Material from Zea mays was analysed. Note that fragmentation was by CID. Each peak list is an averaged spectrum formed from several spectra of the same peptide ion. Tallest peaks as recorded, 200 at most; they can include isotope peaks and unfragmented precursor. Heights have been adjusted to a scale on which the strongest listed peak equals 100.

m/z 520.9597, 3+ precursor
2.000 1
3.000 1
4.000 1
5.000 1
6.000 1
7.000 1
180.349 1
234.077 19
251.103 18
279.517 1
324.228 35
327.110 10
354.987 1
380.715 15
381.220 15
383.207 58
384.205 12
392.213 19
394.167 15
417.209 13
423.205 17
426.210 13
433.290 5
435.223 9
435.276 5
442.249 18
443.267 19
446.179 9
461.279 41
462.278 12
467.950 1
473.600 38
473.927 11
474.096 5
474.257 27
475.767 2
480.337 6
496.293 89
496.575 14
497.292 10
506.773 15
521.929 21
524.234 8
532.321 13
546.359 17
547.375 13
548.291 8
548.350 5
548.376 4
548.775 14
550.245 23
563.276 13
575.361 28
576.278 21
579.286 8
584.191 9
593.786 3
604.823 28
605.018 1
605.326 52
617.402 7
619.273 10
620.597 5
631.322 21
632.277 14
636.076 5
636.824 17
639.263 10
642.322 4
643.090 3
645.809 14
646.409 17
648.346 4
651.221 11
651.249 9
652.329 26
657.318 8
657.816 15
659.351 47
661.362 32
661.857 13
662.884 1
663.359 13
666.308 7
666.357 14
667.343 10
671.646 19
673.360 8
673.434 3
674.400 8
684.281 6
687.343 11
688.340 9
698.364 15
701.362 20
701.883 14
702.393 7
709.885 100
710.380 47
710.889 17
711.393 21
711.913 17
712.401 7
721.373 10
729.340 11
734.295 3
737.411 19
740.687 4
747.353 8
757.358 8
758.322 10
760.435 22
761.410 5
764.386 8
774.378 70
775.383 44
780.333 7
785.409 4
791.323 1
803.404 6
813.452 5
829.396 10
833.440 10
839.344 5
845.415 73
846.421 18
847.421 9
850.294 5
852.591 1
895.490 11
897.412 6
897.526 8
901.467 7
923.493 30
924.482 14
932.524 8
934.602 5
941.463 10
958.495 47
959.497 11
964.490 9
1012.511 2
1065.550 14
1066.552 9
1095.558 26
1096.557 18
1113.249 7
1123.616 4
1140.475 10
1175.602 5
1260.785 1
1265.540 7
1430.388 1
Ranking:
1. AAPLLHLAN(deam)YIAHR 99%
Modified residues: deamidation on N9
Elemental formula: C72H113N21O18
Order not fixed by the main ion series: A12-R14
Peaks accounted for: 324.228 -> int(PLL); 383.207 -> y(3); 384.205 -> y(3) M+1; 423.205 -> y(7)^2+; 461.279 -> int(PLLH); 462.278 -> int(PLLH) M+1; 473.600 -> y(12)^3+; 473.927 -> y(12)^3+ M+1; 496.293 -> y(4); 497.292 -> y(4) M+1; 548.291 -> y(9)^2+; 604.823 -> y(10)^2+; 642.322 -> y(5)-NH3; 659.351 -> y(5); 661.362 -> y(11)^2+; 661.857 -> y(11)^2+ M+1; 701.362 -> y(12)-NH3^2+; 709.885 -> y(12)^2+; 710.380 -> y(12)^2+ M+1; 710.889 -> y(12)^2+ M+2; 711.393 -> y(12)^2+ M+3; 757.358 -> y(6)-NH3; 774.378 -> y(6); 775.383 -> y(6) M+1; 845.415 -> y(7); 846.421 -> y(7) M+1; 847.421 -> y(7) M+2; 941.463 -> y(8)-NH3; 958.495 -> y(8); 959.497 -> y(8) M+1; 1065.550 -> b(10); 1066.552 -> b(10) M+1; 1095.558 -> y(9); 1096.557 -> y(9) M+1